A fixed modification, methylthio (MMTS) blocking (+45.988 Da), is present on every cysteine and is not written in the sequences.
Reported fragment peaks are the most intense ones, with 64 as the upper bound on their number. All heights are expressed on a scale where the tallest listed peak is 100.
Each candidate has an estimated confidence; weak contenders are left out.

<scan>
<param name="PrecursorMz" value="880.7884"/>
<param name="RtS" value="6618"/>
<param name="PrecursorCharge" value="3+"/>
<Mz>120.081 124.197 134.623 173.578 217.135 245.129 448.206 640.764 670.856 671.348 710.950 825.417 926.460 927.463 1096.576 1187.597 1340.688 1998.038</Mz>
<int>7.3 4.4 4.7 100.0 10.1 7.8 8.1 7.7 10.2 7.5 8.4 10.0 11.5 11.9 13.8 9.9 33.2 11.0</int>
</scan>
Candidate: QFLLAAEAIDDIPFGITSNSGVFSK
Match confidence: weak, 60%
Observed mass: 2639.343 Da
Identified fragments: 1340.688 = y_13, 1096.576 = y_11, 927.463 = y_9 13C, 926.460 = y_9, 670.856 = y_13++, 825.417 = y_8, 1187.597 = b_11, 120.081 = F immonium

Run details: Organism: Mus musculus. The study compares the lacrimal gland proteome of a mouse model of Sjögren's disease and aqueous-deficient dry eye with wild-type control mice. Lacrimal glands from 38-week-old male NOD-derived NOR/LtJ mice and age- and sex-matched BALB/c controls were analysed by label-free quantitative proteomics. Recorded for this sample: material: lacrimal gland; strain: NOR/LtJ (NOD-derived); health: Sjögren's disease model (dry eye); time: 38 weeks of age; extract: urea lysate, S-Trap tryptic digest. The sample was digested using trypsin. Mass spectrometer: Orbitrap Fusion ETD. Fragmentation method: HCD.